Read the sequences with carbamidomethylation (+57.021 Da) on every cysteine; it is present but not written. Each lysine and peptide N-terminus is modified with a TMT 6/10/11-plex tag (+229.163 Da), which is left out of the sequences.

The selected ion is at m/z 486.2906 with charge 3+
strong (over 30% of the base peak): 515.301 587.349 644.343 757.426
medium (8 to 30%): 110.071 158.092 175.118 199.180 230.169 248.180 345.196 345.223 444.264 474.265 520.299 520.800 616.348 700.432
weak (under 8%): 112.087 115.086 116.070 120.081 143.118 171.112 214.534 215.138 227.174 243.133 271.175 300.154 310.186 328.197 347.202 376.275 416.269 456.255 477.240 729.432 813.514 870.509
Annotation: [(644.34, "b4"), (587.35, "y5"), (515.30, "b3"), (757.43, "b5"), (474.27, "y4"), (345.22, "y3"), (175.12, "y1"), (700.43, "y6"), (444.26, "b2"), (616.35, "a4"), (345.20, "b1"), (230.17, "whole tag"), (158.09, "y1-NH3"), (199.18, "int. IL-CO"), (416.27, "a2"), (328.20, "y3-NH3"), (456.26, "y4-H2O"), (870.51, "b6"), (729.43, "a5"), (227.17, "int. IL"), (300.15, "int. VAE"), (143.12, "int. VA-CO"), (215.14, "int. EI-CO"), (243.13, "int. EI"), (171.11, "int. VA"), (271.18, "y2-NH3"), (112.09, "imm R-NH3"), (813.51, "y7")]
Potential peptides:
- DVAEILLEGLR	99%
Elemental formula: C62[13C]4H114N15[15N]O20 | Theoretical neutral mass: 1455.8500 Da | Intensity explained: 84% | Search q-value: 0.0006 | Observed mass: 1455.850 Da | Residues the ladder does not order: G9-L10

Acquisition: Digested with trypsin.